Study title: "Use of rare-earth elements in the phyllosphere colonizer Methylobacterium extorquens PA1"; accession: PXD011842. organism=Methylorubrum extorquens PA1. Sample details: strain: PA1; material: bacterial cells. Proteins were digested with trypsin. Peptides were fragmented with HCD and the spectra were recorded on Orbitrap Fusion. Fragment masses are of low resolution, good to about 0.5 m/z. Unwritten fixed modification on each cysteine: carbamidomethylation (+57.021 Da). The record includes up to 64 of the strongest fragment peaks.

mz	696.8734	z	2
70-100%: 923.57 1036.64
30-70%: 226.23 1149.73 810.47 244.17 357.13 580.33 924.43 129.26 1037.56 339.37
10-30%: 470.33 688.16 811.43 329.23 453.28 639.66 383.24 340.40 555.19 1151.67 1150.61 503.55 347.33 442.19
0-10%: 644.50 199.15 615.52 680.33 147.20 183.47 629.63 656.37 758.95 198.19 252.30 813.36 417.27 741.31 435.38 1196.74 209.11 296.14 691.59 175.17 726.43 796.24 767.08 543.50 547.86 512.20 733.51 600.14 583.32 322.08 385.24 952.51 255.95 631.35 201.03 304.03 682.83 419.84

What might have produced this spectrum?
DKLLLDDYLER
Confidence: 0.99

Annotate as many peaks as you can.
y1 = 175.17 | b2-H2O = 226.23 | b2 = 244.17 | a3 = 329.23 | y5-H2O^2+ or b3-H2O = 339.37 | b3 = 357.13 | y3 = 417.27 | b4-NH3 or y7-H2O^2+ = 453.28 | b4 = 470.33 | y4 = 580.33 | b5 = 583.32 | y10^2+ = 639.66 | p-H2O^2+ = 688.16 | y6 = 810.47 | y6 isotope = 811.43 | b7 = 813.36 | y7 = 923.57 | y7 isotope = 924.43 | y8 = 1036.64 | y8 isotope = 1037.56 | y9 = 1149.73 | y9 isotope = 1150.61

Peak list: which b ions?
b2, b3, b4, b5 and b7.

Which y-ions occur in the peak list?
y1, y3, y4, y6, y7, y8, y9 and y10.

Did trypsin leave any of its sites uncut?
Missed cleavages: 1; C-terminal to K2.

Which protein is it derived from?
Parvulin-like PPIase (KEC54_08565, A0AAX3WLX1), residues 120 to 130 (shared; other genes: 2).